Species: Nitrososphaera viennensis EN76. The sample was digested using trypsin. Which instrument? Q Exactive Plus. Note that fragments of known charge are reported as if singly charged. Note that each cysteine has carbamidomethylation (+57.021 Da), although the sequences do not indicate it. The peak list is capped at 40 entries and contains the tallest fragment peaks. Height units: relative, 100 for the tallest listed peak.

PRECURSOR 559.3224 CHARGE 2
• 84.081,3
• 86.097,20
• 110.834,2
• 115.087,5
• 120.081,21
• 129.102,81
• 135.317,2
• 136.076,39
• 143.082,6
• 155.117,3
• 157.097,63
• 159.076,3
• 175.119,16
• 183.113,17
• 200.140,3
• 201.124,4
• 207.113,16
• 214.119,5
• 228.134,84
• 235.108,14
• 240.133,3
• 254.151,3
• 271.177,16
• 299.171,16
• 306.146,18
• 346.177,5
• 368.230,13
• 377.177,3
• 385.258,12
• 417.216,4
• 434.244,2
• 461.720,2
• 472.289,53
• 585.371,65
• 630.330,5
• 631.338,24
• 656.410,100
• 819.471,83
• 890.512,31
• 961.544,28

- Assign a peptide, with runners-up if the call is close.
  * GVAAYAISPLR (prob. 0.99)

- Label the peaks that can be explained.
  175.119 y(1) | 385.258 y(3) | 472.289 y(4) | 585.371 y(5) | 656.410 y(6) | 819.471 y(7) | 890.512 y(8) | 961.544 y(9) | 157.097 b(2) | 228.134 b(3) | 299.171 b(4) | 271.177 y(2)-NH3 | 368.230 y(3)-NH3 | 129.102 a(2) | 200.140 a(3) | 115.087 int AA-CO | 143.082 int AA | 183.113 int IS-H2O | 201.124 int IS | 207.113 int AY-CO | 235.108 int AY | 306.146 int AAY | 86.097 immonium L/I | 136.076 immonium Y

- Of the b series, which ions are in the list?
  b2, b3 and b4.

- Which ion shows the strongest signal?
  The peak at m/z 656.410 comes from y(6), that is, the last 6 residues (AISPLR), charge 1+.

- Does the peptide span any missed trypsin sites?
  No.

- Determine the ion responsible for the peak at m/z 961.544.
  That peak, m/z 961.544, is y(9): the last 9 residues (AAYAISPLR), charge 1+.